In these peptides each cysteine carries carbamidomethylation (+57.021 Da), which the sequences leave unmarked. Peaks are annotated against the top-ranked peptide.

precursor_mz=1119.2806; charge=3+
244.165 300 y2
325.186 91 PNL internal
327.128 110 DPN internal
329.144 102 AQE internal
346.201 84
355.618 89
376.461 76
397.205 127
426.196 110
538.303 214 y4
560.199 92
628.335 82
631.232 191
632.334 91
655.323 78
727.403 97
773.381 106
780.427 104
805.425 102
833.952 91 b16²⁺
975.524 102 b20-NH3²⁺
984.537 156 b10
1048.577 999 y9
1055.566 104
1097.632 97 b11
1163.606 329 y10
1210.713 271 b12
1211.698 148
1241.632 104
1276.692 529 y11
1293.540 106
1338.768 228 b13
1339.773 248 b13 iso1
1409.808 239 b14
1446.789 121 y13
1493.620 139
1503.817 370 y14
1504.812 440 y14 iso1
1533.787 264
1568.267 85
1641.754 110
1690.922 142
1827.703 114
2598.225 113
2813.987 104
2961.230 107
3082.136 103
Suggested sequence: GLIDGTTGLRLLQAQESVGGILDPNLSVFFPK, probability 0.90
Molecular formula: C152H247N39O46
Cleavages seen: 13 of 31
Taxon: Sparus aurata
Measured neutral mass: 3354.820 Da
Order not shown by the fragments: G1-R10, Q15-E16, S17-V18, G20-I21, P24-V28, P31-K32

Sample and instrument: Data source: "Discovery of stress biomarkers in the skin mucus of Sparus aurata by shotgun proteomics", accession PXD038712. The sample was sourced from Sparus aurata. The sample: material: skin mucus; treatment: hypoxia. Protein cleavage by trypsin. Acquisition was done on Q Exactive.